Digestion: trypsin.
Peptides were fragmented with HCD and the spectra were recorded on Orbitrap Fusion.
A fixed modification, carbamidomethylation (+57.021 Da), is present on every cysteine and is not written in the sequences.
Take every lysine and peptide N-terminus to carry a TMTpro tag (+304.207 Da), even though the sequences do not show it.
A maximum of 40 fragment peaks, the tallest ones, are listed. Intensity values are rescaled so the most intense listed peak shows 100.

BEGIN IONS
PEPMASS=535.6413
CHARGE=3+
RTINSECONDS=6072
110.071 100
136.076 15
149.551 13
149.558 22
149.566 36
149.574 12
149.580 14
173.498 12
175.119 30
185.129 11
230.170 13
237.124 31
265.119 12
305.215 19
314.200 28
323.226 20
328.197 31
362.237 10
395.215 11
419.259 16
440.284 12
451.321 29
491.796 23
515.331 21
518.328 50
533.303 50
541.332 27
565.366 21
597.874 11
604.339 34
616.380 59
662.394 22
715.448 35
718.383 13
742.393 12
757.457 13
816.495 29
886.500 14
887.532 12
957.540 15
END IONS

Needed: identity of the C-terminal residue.
R, that is, arginine.

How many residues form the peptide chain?
Length: 13 residues.

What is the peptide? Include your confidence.
1. GGNANATVTQVLR (confidence 99%)

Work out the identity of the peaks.
y5	616.380
b3	533.303
y6	715.448
b4	604.339
y1	175.119
y7	816.495
y4	515.331
tag ion	305.215
b2	419.259
b5	718.383
y8	887.532
b1	362.237

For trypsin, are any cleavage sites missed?
Zero missed sites.